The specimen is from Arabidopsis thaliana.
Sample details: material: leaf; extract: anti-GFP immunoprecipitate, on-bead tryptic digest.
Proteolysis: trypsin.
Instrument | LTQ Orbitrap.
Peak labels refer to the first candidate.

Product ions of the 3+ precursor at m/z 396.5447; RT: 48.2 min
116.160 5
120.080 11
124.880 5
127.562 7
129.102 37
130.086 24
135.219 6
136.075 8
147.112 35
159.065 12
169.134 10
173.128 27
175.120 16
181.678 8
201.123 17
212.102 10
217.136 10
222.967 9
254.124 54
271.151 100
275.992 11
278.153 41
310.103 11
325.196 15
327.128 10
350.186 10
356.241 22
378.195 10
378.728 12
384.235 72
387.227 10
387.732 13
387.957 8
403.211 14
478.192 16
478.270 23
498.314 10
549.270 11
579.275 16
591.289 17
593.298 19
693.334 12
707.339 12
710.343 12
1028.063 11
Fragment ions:
| m/z | ion |
|---|---|
| 147.112 | y1 |
| 278.153 | y2 |
| 478.270 | y4 |
| 593.298 | y5 |
| 707.339 | y6 |
| 271.151 | b2 |
| 384.235 | b3 |
| 129.102 | y1-H2O |
| 130.086 | y1-NH3 |
| 254.124 | b2-NH3 |
| 693.334 | b6-NH3 |
| 356.241 | a3 |
| 173.128 | SL-CO internal |
| 201.123 | SL internal |
| 212.102 | PN internal |
| 327.128 | PND internal |
Plausible peptides:
#1 NRLPNDSLMK [99%]
Chemical formula: C49H86N16O16S
Intensity explained: 62%
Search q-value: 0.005
Order not fixed by the main ion series: N1-R2, S7-L8